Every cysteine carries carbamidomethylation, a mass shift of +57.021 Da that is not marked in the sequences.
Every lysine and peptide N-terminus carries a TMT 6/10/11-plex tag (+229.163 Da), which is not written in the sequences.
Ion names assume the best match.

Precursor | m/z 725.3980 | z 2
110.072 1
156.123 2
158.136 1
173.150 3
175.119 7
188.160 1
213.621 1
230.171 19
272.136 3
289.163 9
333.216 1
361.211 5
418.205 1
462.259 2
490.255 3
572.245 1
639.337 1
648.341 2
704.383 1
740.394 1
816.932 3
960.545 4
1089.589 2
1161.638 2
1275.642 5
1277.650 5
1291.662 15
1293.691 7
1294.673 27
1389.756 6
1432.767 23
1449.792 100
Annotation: 175.119 is y(1)+, 289.163 is y(2)+, 418.205 is y(3)+, 960.545 is y(6)+, 1089.589 is y(7)+, 361.211 is b(1)+, 490.255 is b(2)+, 1161.638 is b(6)+, 272.136 is y(2)-NH3+, 333.216 is a(1)+, 462.259 is a(2)+, 1449.792 is p+, 230.171 is cleaved tag
Assignment: MEANKENR, 0.90
Formula: C54[13C]8H106N16[15N]2O19S; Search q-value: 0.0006; Species: Homo sapiens; Measured neutral mass: 1448.781 Da; Residues the ladder does not order: A3-K5

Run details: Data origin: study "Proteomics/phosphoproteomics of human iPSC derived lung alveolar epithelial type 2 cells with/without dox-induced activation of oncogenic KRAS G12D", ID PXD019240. Origin (species): Homo sapiens. Sample details: strain: iPSC line with NKX2-1 GFP and SFTPC tdTomato reporters; material: iPSC-derived alveolar epithelial type 2 cells; genotype: doxycycline-inducible KRAS G12D in AAVS1; extract: whole proteome; tmt mix: doxycycline vs vehicle. The digestion used trypsin. Acquisition instrument: Q Exactive HF-X. Peaks come from MaxQuant's processed lists, in which most multiply charged fragments are given as 1+.